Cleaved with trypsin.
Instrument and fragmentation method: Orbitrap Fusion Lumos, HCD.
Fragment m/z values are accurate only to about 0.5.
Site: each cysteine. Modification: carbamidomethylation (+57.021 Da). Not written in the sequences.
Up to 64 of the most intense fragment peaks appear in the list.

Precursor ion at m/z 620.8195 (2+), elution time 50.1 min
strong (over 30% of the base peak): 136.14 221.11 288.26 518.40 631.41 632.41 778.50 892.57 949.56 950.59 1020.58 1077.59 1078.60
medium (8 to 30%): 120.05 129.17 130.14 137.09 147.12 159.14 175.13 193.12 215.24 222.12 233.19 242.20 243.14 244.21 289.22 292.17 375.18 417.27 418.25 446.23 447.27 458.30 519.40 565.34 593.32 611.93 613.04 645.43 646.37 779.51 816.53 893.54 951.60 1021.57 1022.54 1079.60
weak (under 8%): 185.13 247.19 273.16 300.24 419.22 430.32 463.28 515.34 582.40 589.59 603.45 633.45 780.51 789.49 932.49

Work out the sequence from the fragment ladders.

The precursor at m/z 620.8195 with charge 2+ has a neutral mass of 1239.624 Da.

y series | from C-terminus | start H2O + H+ (19.018):
y1 175.13: +156.11 = R
y2 288.26: +113.13 = L/I
y3 417.27: +129.01 = E
y4 518.40: +101.13 = T
y5 631.41: +113.01 = L/I
y6 778.50: +147.09 = F
y7 892.57: +114.07 = N
y8 949.56: +56.99 = G
y9 1020.58: +71.02 = A
y10 1077.59: +57.01 = G
From the final y ion to the full peptide (MH+): 163.04 = Y

From the N-terminus, the b series, with one proton (1.007) as its origin:
b2 221.11: +220.10 = a gap (could be G + Y, in either order)
b3 292.17: +71.06 = A
b5 463.28: +171.11 = a gap (could be G + N, in either order)

The spectrum is assigned to YGAGNFITELR, calculated mass 1239.625 Da. The masses do not tell L from I, so that choice is not read from the ladders.

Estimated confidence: secure
Peaks accounted for: {"120.05": "imm F", "175.13": "y1", "193.12": "a2", "221.11": "b2", "288.26": "y2", "292.17": "b3", "417.27": "y3", "446.23": "b5-NH3", "447.27": "b5-NH3 isotope", "463.28": "b5", "518.40": "y4", "519.40": "y4 isotope", "582.40": "a6", "593.32": "b6-NH3", "611.93": "precursor-H2O++", "631.41": "y5", "632.41": "y5 isotope", "778.50": "y6", "779.51": "y6 isotope", "892.57": "y7", "893.54": "y7 isotope", "932.49": "y8-NH3", "949.56": "y8", "950.59": "y8 isotope", "1020.58": "y9", "1021.57": "y9 isotope", "1077.59": "y10", "1078.60": "y10 isotope"}